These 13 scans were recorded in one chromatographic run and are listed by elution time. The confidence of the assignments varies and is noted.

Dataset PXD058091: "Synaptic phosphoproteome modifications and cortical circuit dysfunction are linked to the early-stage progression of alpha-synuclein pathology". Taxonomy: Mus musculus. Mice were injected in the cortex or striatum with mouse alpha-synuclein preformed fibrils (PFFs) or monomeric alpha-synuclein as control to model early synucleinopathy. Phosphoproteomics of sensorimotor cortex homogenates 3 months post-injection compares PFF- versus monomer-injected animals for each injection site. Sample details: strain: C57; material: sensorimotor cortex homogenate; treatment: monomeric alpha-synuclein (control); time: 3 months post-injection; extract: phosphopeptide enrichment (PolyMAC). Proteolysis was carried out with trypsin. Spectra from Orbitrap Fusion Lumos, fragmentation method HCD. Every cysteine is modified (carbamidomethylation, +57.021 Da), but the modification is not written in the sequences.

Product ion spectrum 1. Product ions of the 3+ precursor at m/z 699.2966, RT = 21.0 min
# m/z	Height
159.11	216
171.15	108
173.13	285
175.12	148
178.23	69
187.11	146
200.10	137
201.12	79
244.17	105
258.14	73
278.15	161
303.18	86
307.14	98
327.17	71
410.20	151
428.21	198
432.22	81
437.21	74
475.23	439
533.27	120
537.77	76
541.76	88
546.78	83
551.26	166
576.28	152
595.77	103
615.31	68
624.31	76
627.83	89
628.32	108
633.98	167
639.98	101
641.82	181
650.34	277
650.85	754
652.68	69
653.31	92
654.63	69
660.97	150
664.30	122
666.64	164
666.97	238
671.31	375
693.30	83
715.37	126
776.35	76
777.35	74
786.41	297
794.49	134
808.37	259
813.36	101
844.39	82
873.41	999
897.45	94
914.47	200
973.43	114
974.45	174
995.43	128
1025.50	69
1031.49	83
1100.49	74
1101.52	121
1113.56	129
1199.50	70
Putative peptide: (pyro)-QQESSQEPPEEDQDVDPR (confidence 90%)
Fragment assignments: {"175.12": "y1", "973.43": "y8", "693.30": "p-18^3", "844.39": "y7", "777.35": "y13^2", "1199.50": "y10"}

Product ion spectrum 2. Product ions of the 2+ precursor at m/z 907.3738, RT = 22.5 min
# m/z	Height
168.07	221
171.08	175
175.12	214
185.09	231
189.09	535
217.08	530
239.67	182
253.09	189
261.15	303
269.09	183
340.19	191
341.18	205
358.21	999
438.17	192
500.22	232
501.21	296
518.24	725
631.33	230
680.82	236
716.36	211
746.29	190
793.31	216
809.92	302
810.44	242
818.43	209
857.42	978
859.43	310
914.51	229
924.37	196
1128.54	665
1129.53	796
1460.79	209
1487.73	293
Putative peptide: SETS(ph)SNPSSPEICPNK (confidence 40%) or SET(ph)SSNPSSPEICPNK (confidence 25%) or SETSS(ph)NPSSPEICPNK (confidence 25%)
Fragment assignments (first sequence): {"358.21": "y3", "857.42": "y7", "518.24": "y4", "1128.54": "y10", "189.09": "a2", "217.08": "b2", "261.15": "y2", "501.21": "y4-17", "185.09": "int PS", "631.33": "y5", "341.18": "y3-17"}

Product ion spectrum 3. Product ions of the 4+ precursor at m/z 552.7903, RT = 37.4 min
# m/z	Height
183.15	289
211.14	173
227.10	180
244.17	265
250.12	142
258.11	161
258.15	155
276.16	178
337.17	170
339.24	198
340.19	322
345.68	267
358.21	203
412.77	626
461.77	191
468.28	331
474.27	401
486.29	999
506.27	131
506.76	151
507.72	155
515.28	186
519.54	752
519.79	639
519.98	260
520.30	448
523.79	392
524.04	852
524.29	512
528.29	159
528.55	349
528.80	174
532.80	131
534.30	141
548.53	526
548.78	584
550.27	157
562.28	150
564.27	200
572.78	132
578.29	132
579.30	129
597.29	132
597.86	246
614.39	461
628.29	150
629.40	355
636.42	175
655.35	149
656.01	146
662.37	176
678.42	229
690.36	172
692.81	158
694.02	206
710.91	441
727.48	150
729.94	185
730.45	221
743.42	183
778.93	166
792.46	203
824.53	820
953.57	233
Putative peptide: KNYKSS(ph)PEIQEPIKPLEK (confidence 70%) or KNYKS(ph)SPEIQEPIKPLEK (confidence 25%)
Fragment assignments (first sequence): {"486.29": "y4", "824.53": "y7", "412.77": "y7^2", "548.78": "p-17^4 iso1", "548.53": "p-17^4", "614.39": "y5", "710.91": "y12^2", "474.27": "y12^3", "528.55": "p-98^4 iso1", "468.28": "y4-18", "340.19": "int PEI", "183.15": "int PI-28", "345.68": "b6-98^2", "597.86": "y10^2", "953.57": "y8", "678.42": "int PIKPLE", "694.02": "y17^3", "564.27": "b9^2", "339.24": "int PIK", "515.28": "b9-98^2", "227.10": "int PE", "276.16": "y2", "662.37": "y11^2", "528.80": "p-98^4 iso2", "211.14": "int PI", "690.36": "b6-98", "258.11": "int QE", "528.29": "p-98^4", "692.81": "b11^2", "507.72": "b8^2", "258.15": "y2-18", "628.29": "b10^2", "727.48": "y6", "656.01": "y16^3", "534.30": "b4", "597.29": "int PEIQE", "532.80": "y9-17^2", "579.30": "b10-98^2"}

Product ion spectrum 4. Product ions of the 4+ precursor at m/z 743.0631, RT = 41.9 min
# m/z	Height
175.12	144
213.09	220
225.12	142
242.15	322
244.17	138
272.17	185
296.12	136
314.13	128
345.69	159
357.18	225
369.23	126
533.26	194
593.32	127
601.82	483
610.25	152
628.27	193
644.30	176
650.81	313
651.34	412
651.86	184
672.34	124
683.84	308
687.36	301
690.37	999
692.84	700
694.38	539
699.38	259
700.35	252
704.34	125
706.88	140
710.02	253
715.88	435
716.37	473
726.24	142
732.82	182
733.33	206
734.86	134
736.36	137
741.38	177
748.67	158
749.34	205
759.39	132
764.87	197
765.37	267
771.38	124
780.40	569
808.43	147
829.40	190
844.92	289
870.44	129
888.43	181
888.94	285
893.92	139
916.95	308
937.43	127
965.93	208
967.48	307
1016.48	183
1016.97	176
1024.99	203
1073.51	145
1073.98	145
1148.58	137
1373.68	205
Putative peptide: LQDSS(ph)DPDTGSEEEVSSRLS(ph)PPHSPR (confidence 45%) or LQDS(ph)SDPDTGSEEEVSSRLS(ph)PPHSPR (confidence 45%)
Fragment assignments (first sequence): {"690.37": "y6", "780.40": "y14-98^2", "601.82": "y11-98^2", "715.88": "y13-98^2", "242.15": "b2", "650.81": "y11^2", "916.95": "y17-98^2", "967.48": "y18-98^2", "844.92": "y15-98^2", "888.94": "y16-98^2 iso1", "765.37": "y13^2 iso1", "700.35": "y12^2", "357.18": "b3", "213.09": "int DP", "965.93": "y17^2", "1024.99": "y19-98^2", "764.87": "y13^2", "628.27": "b6-98", "829.40": "y14^2", "272.17": "y2", "1016.48": "y18^2", "888.43": "y16-98^2", "644.30": "y17^3", "345.69": "y6^2", "748.67": "y20^3", "1073.98": "y19^2", "1073.51": "y20-98^2", "175.12": "y1", "726.24": "b6", "225.12": "b2-17", "893.92": "y15^2", "296.12": "int PDT-18", "759.39": "y7-98", "314.13": "int PDT", "937.43": "y16^2", "593.32": "y5", "672.34": "y6-18"}

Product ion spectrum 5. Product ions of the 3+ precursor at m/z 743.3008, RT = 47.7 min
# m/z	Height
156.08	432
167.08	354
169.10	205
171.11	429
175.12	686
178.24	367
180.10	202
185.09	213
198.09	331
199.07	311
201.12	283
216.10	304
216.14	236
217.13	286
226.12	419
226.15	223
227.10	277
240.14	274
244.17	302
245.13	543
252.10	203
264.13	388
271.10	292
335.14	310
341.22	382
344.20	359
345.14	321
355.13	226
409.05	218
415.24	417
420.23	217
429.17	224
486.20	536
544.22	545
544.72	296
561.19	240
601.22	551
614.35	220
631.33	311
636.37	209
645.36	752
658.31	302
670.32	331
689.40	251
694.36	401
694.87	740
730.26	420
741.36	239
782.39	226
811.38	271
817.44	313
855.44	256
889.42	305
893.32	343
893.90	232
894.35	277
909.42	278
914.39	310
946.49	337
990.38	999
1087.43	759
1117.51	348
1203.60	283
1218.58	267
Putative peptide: QSEPFVASQS(ph)PPYEDGSADH (confidence 70%) or QSEPFVAS(ph)QSPPYEDGSADH (confidence 25%)
Fragment assignments (first sequence): {"990.38": "y9", "1087.43": "y10", "601.22": "y6", "544.22": "y10^2", "486.20": "y5", "156.08": "y1", "730.26": "y7", "415.24": "int PFVA", "344.20": "int PFV", "893.32": "y8", "198.09": "b2-18", "670.32": "b6-18", "345.14": "b3", "199.07": "b2-17", "216.10": "b2", "271.10": "y2", "741.36": "b7-18", "429.17": "y4"}

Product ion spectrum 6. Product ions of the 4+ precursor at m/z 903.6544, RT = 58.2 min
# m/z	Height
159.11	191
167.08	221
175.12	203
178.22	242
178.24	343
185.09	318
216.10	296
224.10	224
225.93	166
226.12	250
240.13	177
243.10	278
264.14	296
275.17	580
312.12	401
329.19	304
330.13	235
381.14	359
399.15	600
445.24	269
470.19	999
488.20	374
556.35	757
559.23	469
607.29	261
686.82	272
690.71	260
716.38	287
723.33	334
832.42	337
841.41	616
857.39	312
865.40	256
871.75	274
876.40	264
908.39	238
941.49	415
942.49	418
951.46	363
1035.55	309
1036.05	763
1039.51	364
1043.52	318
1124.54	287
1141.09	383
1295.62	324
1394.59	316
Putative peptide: (ac)-AESSAATQS(ph)PSVSSSSSGAEPSALGGGGGSPGACPALGAK (confidence 35%) or (ac)-AESSAATQSPSVSSSSSGAEPSALGGGGGS(ph)PGACPALGAK (confidence 15%)
Fragment assignments (first sequence): {"470.19": "b5-18", "556.35": "y6", "399.15": "b4-18", "275.17": "y3", "559.23": "b6", "942.49": "y10 iso1", "941.49": "y10", "312.12": "b3-18", "488.20": "b5", "832.42": "y20-18^2", "1295.62": "y16-18", "185.09": "int PS", "216.10": "int SGA", "716.38": "y7", "243.10": "b2", "226.12": "int PGA", "330.13": "b3", "167.08": "int PS-18"}

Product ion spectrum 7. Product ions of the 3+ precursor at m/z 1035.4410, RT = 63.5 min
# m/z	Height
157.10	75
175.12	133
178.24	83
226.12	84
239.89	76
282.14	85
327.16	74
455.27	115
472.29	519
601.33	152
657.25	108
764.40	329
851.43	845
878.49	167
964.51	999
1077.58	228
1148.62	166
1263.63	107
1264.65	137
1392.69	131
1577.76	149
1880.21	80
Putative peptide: no reliable match

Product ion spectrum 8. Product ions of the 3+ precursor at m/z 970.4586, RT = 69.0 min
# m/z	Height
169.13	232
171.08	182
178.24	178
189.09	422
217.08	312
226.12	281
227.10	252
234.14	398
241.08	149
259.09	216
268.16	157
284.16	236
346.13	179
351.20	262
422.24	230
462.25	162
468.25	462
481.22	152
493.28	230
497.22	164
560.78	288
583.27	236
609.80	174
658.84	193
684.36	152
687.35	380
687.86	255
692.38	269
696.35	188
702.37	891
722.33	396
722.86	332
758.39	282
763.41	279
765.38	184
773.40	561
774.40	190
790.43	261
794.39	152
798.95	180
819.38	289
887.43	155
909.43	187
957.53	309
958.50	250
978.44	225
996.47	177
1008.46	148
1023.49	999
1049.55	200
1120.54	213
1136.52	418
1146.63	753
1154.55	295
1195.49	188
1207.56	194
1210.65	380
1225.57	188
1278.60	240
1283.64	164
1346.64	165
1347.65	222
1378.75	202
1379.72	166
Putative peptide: TSLPQHVMEPPVGAAAAGTSGSS(ph)LDSFSK (confidence 65%) or TSLPQHVMEPPVGAAAAGTSGS(ph)SLDSFSK (confidence 20%)
Fragment assignments (first sequence): {"1023.49": "b9", "468.25": "y4", "189.09": "b2", "234.14": "y2", "722.33": "int PQHVME", "687.35": "b13^2", "722.86": "b14^2", "1154.55": "y12-98", "560.78": "b10^2", "758.39": "b15^2", "763.41": "b7", "351.20": "int PPVG", "284.16": "b3-18", "583.27": "y5", "493.28": "int PPVGAA", "422.24": "int PPVGA", "1120.54": "b10", "658.84": "b12^2", "1225.57": "y13-98", "696.35": "y6", "1195.49": "y11", "909.43": "y9-98", "765.38": "y7-98", "171.08": "b2-18", "996.47": "y10-98", "1008.46": "y21^2"}

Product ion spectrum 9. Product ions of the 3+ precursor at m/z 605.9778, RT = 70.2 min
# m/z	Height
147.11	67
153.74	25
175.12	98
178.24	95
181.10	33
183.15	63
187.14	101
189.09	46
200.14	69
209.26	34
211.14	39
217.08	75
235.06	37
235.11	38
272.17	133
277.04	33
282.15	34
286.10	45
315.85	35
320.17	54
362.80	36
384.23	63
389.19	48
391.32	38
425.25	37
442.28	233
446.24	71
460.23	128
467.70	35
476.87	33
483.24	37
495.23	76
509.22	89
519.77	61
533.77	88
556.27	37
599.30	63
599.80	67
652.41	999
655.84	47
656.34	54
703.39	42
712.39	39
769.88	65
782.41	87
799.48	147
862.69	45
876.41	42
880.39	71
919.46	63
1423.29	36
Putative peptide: TDS(ph)SKAPLHFPIPAVR (confidence 70%) or TDSS(ph)KAPLHFPIPAVR (confidence 15%)
Fragment assignments (first sequence): {"652.41": "y6", "442.28": "y4", "799.48": "y7", "460.23": "b9-98^2", "175.12": "y1", "509.22": "b9^2", "533.77": "b10-98^2", "782.41": "b8-98", "217.08": "b2", "880.39": "b8", "200.14": "int KA", "919.46": "b9-98", "183.15": "int PL-28", "189.09": "a2", "286.10": "b3-98", "211.14": "int PL", "425.25": "y4-17"}

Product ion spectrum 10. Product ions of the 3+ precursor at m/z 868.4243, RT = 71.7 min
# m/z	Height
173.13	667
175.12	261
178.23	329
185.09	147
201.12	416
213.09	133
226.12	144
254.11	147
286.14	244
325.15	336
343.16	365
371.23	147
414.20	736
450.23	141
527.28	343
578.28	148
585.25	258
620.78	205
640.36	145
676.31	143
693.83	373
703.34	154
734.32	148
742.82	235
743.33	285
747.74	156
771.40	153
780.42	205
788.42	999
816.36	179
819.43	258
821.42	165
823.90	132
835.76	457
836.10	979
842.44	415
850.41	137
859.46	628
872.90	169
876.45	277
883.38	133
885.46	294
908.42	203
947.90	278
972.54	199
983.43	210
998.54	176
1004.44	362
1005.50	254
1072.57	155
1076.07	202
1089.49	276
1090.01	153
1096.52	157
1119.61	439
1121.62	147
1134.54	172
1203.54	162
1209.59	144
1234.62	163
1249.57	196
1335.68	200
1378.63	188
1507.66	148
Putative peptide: T(ph)TETRRSQEVTDFLAPLQTSSR (confidence 40%) or TT(ph)ETRRSQEVTDFLAPLQTSSR (confidence 25%) or TTETRRS(ph)QEVTDFLAPLQTSSR (confidence 15%) or TTET(ph)RRSQEVTDFLAPLQTSSR (confidence 10%)
Fragment assignments (first sequence): {"788.42": "y7", "836.10": "p-98^3 iso1", "859.46": "y8", "835.76": "p-98^3", "1119.61": "y10", "842.44": "y8-17", "693.83": "b12-98^2", "527.28": "int PLQTS", "743.33": "b12^2 iso1", "175.12": "y1", "585.25": "b9^2", "742.82": "b12^2", "908.42": "b15^2", "1335.68": "y12", "972.54": "y9", "816.36": "b13^2", "872.90": "b14^2", "771.40": "y7-17", "578.28": "y5", "734.32": "b12-17^2", "185.09": "b2-98", "676.31": "b11-18^2", "450.23": "y4", "823.90": "b14-98^2"}

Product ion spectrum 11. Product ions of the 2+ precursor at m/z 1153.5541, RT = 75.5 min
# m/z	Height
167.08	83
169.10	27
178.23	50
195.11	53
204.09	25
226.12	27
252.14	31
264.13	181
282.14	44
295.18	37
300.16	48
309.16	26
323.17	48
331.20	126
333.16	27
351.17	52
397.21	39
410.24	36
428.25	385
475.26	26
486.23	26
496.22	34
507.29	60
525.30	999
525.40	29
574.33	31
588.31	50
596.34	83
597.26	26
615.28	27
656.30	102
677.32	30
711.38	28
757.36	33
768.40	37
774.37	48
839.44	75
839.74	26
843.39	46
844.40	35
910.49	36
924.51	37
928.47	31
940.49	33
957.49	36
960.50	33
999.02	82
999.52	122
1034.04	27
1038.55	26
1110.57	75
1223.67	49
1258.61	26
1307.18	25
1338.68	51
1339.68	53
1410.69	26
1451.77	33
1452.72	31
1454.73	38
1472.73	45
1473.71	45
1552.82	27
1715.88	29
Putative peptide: AAS(ph)PPSYTLDLGESQLAPPPSK (confidence 95%)
Fragment assignments: {"525.30": "y5", "428.25": "y4", "264.13": "int PPS-18", "331.20": "y3", "999.52": "y19^2 iso1", "656.30": "b7-98", "596.34": "y6", "999.02": "y19^2", "1110.57": "y11", "507.29": "y5-18", "195.11": "int PP", "1339.68": "y13 iso1", "1338.68": "y13", "1223.67": "y12", "300.16": "int LGE", "282.14": "int PPS", "924.51": "y9", "768.40": "y15-17^2", "410.24": "y4-18", "1451.77": "y14", "757.36": "b8-98", "677.32": "int PSYTLD", "1715.88": "y16", "169.10": "int AP", "1552.82": "y15", "309.16": "b4-98"}

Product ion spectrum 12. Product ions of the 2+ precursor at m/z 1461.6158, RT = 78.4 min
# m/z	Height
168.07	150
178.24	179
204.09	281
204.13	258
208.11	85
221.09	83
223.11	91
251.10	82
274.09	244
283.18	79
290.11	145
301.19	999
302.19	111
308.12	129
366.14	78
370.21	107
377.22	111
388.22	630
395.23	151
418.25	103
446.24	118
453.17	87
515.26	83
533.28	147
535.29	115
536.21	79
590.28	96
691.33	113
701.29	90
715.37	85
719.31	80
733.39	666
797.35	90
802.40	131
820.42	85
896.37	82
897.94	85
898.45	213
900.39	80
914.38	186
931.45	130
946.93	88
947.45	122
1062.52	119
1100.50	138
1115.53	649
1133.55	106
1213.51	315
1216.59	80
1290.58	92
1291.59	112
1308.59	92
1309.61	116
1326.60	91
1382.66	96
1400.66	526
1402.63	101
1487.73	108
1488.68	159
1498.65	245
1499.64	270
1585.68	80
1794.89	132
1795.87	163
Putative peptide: GYSYFTGSS(ph)PPLSPSTPSES(ph)PTFSPGK (confidence 70%) or GYSYFTGS(ph)SPPLSPSTPSES(ph)PTFSPGK (confidence 25%)
Fragment assignments (first sequence): {"301.19": "y3", "733.39": "y7", "1115.53": "y11-98", "388.22": "y4", "1400.66": "y14-98", "1213.51": "y11", "1499.64": "y14 iso1", "204.13": "y2", "1498.65": "y14", "395.23": "int PPLS", "290.11": "b3-18", "1794.89": "y18-98", "802.40": "y8-98", "931.45": "y9-98", "308.12": "b3", "535.29": "y5", "370.21": "y4-18", "1326.60": "b13-98", "223.11": "int YS-28", "946.93": "y18^2", "453.17": "b4-18", "715.37": "y7-18", "897.94": "y18-98^2", "221.09": "b2", "251.10": "int YS", "1216.59": "y12-98", "719.31": "b6", "900.39": "y8", "1585.68": "y15", "283.18": "y3-18"}

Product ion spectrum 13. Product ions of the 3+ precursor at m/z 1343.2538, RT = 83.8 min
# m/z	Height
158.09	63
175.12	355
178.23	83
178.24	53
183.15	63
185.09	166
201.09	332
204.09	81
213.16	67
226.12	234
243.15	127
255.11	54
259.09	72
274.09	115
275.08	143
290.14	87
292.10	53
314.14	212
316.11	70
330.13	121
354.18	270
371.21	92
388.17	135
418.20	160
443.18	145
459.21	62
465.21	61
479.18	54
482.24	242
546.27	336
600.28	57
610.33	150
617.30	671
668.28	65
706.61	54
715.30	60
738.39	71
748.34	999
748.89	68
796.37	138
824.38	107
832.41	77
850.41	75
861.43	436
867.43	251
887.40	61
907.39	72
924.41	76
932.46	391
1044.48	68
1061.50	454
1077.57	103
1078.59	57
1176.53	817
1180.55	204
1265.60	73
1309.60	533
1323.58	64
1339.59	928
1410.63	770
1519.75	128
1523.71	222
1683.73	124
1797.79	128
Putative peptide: (ac)-AAEEPQQQKQEPLGSDS(ph)EGVNCLAYDEAIMAQQDR (confidence 65%) or (ac)-AAEEPQQQKQEPLGS(ph)DSEGVNCLAYDEAIMAQQDR (confidence 35%)
Fragment assignments (first sequence): {"748.34": "y6", "1339.59": "y11", "1176.53": "y10", "1410.63": "y12", "617.30": "y5", "1309.60": "b11", "1061.50": "y9", "861.43": "y7", "932.46": "y8", "175.12": "y1", "546.27": "y4", "201.09": "int AE", "354.18": "int PQQ", "482.24": "int PQQQ", "226.12": "int PQ", "1523.71": "y13", "314.14": "b3", "1180.55": "b10", "185.09": "b2", "418.20": "y3", "610.33": "int PQQQK", "443.18": "b4", "275.08": "int NC", "388.17": "int NCL", "1797.79": "y15", "1519.75": "b13", "1683.73": "y14", "330.13": "int AEE", "290.14": "y2", "832.41": "b15^2", "924.41": "b8", "907.39": "b8-17", "259.09": "int EE", "738.39": "int PQQQKQ", "316.11": "int DEA", "1044.48": "y9-17", "668.28": "b6", "158.09": "y1-17", "459.21": "int NCLA", "600.28": "y5-17"}